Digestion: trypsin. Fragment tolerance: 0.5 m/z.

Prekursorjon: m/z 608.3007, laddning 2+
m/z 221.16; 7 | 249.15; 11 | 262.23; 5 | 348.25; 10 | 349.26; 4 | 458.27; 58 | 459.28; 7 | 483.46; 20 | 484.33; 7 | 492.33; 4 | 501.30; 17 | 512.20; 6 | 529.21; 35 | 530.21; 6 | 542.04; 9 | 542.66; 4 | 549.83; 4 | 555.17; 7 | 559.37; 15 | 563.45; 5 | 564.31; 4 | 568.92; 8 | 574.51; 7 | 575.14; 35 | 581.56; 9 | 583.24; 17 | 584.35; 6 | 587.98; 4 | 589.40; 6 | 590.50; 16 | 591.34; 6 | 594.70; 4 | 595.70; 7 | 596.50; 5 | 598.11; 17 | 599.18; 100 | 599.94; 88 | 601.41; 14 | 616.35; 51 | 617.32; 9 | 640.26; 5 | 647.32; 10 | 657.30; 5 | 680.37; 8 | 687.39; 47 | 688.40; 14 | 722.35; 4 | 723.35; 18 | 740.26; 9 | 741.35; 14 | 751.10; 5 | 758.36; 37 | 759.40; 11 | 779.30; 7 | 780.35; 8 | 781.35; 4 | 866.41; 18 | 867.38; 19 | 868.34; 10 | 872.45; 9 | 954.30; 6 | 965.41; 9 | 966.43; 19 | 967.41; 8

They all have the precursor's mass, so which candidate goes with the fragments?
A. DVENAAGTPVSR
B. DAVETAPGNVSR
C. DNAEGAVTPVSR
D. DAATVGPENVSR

Chosen: A (DVENAAGTPVSR). b and y ion matches: 12 for A, 3 for B, 6 for C and 5 for D.

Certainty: 0.99
Ions assigned: p-H2O^2 = 599.18; y4 = 458.27; y6 = 616.35; y7 = 687.39; y8 or b8 = 758.36; b5 = 529.21; b6-NH3 = 583.24; y10^2 or a5 = 501.30; y5 = 559.37; b8-NH3 or y8-NH3 = 741.35; y7+i = 688.40; b8-H2O = 740.26; y6+i = 617.32; y9 = 872.45; y4+i = 459.28; b5+i = 530.21; b6-NH3+i = 584.35; b5-NH3 = 512.20; y2 = 262.23; b7 = 657.30; b7-NH3 = 640.26